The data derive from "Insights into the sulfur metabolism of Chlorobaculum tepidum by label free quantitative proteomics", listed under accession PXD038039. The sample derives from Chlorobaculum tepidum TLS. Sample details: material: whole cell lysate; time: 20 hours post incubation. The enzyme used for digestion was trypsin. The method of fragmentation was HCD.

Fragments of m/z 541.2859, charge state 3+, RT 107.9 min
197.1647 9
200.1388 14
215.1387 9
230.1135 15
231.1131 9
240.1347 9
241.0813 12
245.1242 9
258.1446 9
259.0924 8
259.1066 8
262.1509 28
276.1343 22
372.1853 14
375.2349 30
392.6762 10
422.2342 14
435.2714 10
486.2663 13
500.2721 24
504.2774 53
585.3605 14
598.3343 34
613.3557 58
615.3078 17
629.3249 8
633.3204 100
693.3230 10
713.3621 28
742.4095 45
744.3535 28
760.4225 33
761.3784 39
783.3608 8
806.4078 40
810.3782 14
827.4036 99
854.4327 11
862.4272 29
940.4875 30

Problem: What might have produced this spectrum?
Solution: KEELLFTQEELSR, near certain

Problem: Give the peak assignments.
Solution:
230.1135 internal-TQ
240.1347 b2-18
241.0813 internal-EE-18
245.1242 y2-17
258.1446 b2
259.0924 internal-EE
262.1509 y2
372.1853 y6-18(2+)
375.2349 y3
422.2342 b7-18(2+)
486.2663 y4-18
500.2721 b4
504.2774 y4
585.3605 a5
613.3557 b5
615.3078 y5-18
633.3204 y5
742.4095 b6-18
744.3535 y6-17
760.4225 b6
761.3784 y6
862.4272 y7
Likely co-fragmented peptide: AAINDYFIR, charge 2, m/z 541.79; its peaks: y3 435.2714, y4 598.3343, y5 713.3621, y6 827.4036, y7 940.4875